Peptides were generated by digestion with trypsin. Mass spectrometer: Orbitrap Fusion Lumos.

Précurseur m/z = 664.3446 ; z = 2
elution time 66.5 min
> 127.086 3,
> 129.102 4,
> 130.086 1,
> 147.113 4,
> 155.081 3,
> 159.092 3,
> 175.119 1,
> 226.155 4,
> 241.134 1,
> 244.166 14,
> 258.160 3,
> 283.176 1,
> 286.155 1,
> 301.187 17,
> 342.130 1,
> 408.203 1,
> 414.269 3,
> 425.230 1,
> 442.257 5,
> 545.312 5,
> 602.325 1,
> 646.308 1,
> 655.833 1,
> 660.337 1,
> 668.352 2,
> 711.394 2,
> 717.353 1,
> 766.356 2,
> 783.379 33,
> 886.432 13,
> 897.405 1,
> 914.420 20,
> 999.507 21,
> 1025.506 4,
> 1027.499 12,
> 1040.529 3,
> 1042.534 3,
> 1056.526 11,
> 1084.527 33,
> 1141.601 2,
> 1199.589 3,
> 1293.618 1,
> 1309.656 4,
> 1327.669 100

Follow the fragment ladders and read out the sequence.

In neutral form, the 2+ precursor at m/z 664.3446 has a mass of 1326.675 Da.

y series, C-terminal residue first, counted from water plus a proton (19.018):
y1 147.113: +128.095 = K
y2 244.166: +97.053 = P
y3 301.187: +57.021 = G
y4 414.269: +113.082 = L/I
y5 545.312: +131.043 = M
y6 660.337: +115.025 = D
y8 886.432: +226.095 = possibly E + P (order not shown)
y9 1042.534: +156.102 = R
y10 1141.601: +99.067 = V
The gap from the last y ion to the whole peptide (MH+) is 186.08, which corresponds to W

b series, N-terminal end first, starting from the mass of a proton (1.007):
b2 286.155: +285.148 = possibly E + R, or V + W (order not shown)
b3 442.257: +156.102 = R
b5 668.352: +226.095 = possibly E + P (order not shown)
b6 783.379: +115.027 = D
b7 914.420: +131.041 = M
b8 1027.499: +113.079 = L/I
b9 1084.527: +57.028 = G
From: last b ion; to: whole peptide (MH+ - H2O); difference: 225.14 = possibly K + P (order not shown)

These singly charged ions give only part of the sequence: WVR<gap 226.095>DMLGPK. L is written for L/I.

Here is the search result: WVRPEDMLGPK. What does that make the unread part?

PE weighs 226.095, for the gap of 226.095.
Whole peptide: calculated 1326.675 Da, measured 1326.675.

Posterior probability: 99%
Identified fragments:
147.113  y1
244.166  y2
301.187  y3
414.269  y4
545.312  y5
660.337  y6
886.432  y8
1042.534  y9
1141.601  y10
286.155  b2
442.257  b3
668.352  b5
783.379  b6
914.420  b7
1027.499  b8
1084.527  b9
129.102  y1-H2O
130.086  y1-NH3
226.155  y2-H2O
283.176  y3-H2O
1025.506  y9-NH3
425.230  b3-NH3
766.356  b6-NH3
258.160  a2
999.507  a8
1056.526  a9
655.833  prec-NH3(2+)
127.086  GP-CO internal
155.081  GP internal
342.130  PED internal
159.092  immonium W